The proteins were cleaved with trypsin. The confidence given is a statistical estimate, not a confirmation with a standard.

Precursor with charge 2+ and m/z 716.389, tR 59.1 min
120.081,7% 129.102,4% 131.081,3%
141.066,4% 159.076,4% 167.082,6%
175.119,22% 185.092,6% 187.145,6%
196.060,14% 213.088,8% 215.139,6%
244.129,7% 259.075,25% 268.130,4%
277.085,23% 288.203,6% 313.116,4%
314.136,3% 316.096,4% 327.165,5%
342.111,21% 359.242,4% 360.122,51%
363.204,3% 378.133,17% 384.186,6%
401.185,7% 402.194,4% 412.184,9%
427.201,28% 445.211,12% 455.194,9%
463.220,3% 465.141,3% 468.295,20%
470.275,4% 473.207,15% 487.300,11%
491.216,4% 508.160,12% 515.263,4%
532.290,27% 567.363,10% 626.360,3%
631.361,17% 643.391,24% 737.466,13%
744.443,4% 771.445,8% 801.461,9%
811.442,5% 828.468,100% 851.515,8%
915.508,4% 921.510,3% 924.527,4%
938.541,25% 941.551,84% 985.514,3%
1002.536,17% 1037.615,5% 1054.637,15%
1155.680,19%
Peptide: EM[+15.9949]TIIGQGVGAALR
Estimated confidence: very likely, 90%
Chemical formula: C60H106N18O20S | Theoretical neutral mass: 1430.7551 Da | Explained intensity: 57% | Backbone bonds with an ion: 10 of 13 | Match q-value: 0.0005 | Protein: 3-methyl-2-oxobutanoate dehydrogenase (2-methylpropanoyl-transferring) (GCM10007049_32860, A0A918QAA8) | Taxon: Echinicola pacifica | Precursor neutral mass: 1430.763 Da
Fragment annotation: 175.12 y1, 187.15 TI-CO internal, 213.09 b2-CH4SO, 215.14 TI internal, 259.08 b2-H2O, 277.09 b2, 288.20 y2, 314.14 b3-CH4SO, 359.24 y3, 360.12 b3-H2O, 378.13 b3, 463.22 a4, 470.28 y5-NH3, 473.21 b4-H2O, 487.30 y5, 491.22 b4, 626.36 y7-NH3, 643.39 y7, 771.45 y8, 811.44 y9-NH3, 828.47 y9, 924.53 y10-NH3, 941.55 y10, 1037.62 y11-NH3, 1054.64 y11, 1155.68 y12